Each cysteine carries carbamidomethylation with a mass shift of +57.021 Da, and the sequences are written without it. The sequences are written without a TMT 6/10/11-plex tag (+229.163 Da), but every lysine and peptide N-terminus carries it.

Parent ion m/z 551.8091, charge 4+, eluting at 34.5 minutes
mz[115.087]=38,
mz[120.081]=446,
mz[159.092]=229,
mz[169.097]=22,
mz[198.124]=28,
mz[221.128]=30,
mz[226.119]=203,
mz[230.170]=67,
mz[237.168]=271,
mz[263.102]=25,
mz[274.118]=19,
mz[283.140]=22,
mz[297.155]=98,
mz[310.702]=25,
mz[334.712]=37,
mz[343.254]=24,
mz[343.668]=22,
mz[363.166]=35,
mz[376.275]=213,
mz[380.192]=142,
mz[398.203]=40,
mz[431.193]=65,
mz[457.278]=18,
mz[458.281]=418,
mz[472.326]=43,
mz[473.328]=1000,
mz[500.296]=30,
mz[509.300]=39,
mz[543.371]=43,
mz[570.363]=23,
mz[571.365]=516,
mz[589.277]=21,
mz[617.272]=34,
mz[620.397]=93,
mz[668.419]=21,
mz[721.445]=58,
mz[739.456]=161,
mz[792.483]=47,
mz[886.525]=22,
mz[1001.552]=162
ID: IDIPAFDWPQATFPK (confidence 99%)
Bond coverage: 13 of 14 | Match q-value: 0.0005 | Protein's organism: Chaetomium thermophilum | Residues whose order the peaks leave open: P9-Q10
Fragment ions: 376.275 -> y(1)+ | 473.328 -> y(2)+ | 237.168 -> y(2)++ | 620.397 -> y(3)+ | 310.702 -> y(3)++ | 721.445 -> y(4)+ | 792.483 -> y(5)+ | 509.300 -> y(7)++ | 343.254 -> b(1)+ | 458.281 -> b(2)+ | 571.365 -> b(3)+ | 668.419 -> b(4)+ | 739.456 -> b(5)+ | 886.525 -> b(6)+ | 1001.552 -> b(7)+ | 500.296 -> y(7)-H2O++ | 543.371 -> a(3)+ | 169.097 -> internal-PA | 198.124 -> internal-PQ-CO | 226.119 -> internal-PQ | 263.102 -> internal-FD | 297.155 -> internal-PQA | 398.203 -> internal-PQAT | 431.193 -> internal-PAFD | 617.272 -> internal-PAFDW | 120.081 -> immonium F | 159.092 -> immonium W | 230.170 -> intact tag

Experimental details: Material from Thermochaetoides thermophila was analysed. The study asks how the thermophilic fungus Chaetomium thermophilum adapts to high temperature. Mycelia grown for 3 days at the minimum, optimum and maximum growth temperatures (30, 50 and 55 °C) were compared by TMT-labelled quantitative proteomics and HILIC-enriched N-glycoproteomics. Digestion of the proteins employed trypsin. Measured on Q Exactive Plus (HCD).